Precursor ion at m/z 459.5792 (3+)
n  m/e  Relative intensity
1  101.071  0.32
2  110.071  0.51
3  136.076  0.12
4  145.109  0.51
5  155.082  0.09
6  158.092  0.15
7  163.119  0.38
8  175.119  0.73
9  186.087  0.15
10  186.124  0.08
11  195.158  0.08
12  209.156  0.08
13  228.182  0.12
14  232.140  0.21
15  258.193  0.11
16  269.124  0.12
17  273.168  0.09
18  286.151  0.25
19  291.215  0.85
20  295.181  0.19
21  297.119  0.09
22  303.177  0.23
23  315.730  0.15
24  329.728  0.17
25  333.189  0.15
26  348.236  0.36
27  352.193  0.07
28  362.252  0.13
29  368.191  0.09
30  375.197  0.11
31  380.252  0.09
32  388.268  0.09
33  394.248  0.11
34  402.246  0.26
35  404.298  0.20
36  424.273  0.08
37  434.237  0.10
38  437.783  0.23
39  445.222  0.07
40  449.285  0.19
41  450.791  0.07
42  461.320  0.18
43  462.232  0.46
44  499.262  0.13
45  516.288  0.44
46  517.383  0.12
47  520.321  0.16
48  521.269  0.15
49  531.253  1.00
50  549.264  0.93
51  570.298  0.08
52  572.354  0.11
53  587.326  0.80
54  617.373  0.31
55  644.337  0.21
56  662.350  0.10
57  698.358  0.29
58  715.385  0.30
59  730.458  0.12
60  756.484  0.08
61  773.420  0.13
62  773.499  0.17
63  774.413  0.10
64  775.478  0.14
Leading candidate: [+144.1021]-STESLQANVQR
How sure: 0.99
Modified residues: an iTRAQ 4-plex tag on the N-terminus; Intensity explained: 54%; Cleavages seen: 10 of 10; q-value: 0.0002; Protein match: Large ribosomal subunit protein eL13 (Rpl13, P47963); Residues the ladder does not order: none
Peak annotations: 531.253 b4-H2O, 549.264 b4, 587.326 y5, 175.119 y1, 145.109 cleaved tag, 462.232 b3, 516.288 y4, 101.071 Q immonium, 715.385 y6, 698.358 y6-NH3, 402.246 y3, 286.151 y2-NH3, 303.177 y2, 644.337 b5-H2O, 232.140 b1, 333.189 b2, 521.269 a4, 186.087 internal AN, 158.092 y1-NH3, 499.262 y4-NH3, 434.237 a3, 662.350 b5, 570.298 y5-NH3

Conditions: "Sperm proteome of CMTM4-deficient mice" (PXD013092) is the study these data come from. The sample material stems from Mus musculus. Conditions of this sample: material: sperm; itraq mix: Cmtm4 knockout and wild type. Enzyme: trypsin. Data acquired on Q Exactive.